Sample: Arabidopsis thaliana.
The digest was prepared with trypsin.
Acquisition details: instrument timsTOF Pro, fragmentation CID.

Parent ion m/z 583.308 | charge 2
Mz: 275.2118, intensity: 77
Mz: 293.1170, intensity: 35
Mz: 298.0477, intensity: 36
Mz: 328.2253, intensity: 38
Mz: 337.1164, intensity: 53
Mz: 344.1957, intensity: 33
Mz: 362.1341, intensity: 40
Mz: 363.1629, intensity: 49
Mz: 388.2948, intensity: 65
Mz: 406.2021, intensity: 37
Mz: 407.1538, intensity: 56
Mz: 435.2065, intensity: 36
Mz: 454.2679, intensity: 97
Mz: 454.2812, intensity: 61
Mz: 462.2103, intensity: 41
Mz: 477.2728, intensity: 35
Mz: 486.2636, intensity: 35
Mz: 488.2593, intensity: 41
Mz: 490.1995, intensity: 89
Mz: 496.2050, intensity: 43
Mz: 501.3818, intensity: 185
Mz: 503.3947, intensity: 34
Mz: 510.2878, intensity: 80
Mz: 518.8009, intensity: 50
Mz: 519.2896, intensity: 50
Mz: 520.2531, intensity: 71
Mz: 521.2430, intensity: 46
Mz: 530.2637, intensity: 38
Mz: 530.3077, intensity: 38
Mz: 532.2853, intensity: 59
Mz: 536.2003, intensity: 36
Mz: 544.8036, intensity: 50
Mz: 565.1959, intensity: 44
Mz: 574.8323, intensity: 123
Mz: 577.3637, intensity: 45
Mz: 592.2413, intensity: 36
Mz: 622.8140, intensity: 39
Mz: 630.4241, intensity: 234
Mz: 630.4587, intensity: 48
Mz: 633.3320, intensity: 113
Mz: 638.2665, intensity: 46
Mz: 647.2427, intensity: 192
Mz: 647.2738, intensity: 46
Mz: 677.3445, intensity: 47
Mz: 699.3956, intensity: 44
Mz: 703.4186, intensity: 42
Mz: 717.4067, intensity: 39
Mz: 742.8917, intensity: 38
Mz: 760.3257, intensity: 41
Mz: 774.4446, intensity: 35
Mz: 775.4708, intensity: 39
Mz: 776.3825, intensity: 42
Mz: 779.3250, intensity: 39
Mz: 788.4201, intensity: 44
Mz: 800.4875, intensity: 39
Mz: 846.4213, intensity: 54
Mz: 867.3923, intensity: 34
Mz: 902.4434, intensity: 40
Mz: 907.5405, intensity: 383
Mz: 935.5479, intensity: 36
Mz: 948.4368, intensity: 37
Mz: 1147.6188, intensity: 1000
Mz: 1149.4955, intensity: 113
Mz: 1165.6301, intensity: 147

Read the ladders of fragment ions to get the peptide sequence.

The precursor at m/z 583.308 with charge 2+ has a neutral mass of 1164.601 Da.

y ladder (C-terminus first), start = water + proton (19.018):
y2 275.2118: +256.1940 = maybe K + K
y3 388.2948: +113.0830 = L/I
y4 501.3818: +113.0870 = L/I
y5 630.4241: +129.0423 = E
y 907.5405: +277.1164 = a gap (could be N + Y, in either order)
Delta mass, final y ion to intact peptide (MH+): 258.07 = maybe E + E

Reading, N- to C-terminus: [258.07][277.1164]ELL[256.1940] (unresolved stretches are given as masses). I and L are not distinguished.

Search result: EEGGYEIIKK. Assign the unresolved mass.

EE accounts for the 258.07 gap (calc. 258.085).
GGY accounts for the 277.1164 gap (calc. 277.106).
KK accounts for the 256.1940 gap (calc. 256.190).
Total: 1164.603 Da calculated, 1164.601 Da from the precursor.

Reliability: near certain, 99%
Peaks accounted for:
275.2118  y2
388.2948  y3
406.2021  YEI internal
454.2679  y8 2+
501.3818  y4
510.2878  y9-NH3 2+
518.8009  y9 2+
519.2896  YEII internal
536.2003  b5
630.4241  y5
647.2427  b6-H2O
760.3257  b7-H2O
775.4708  y6-H2O
907.5405  y8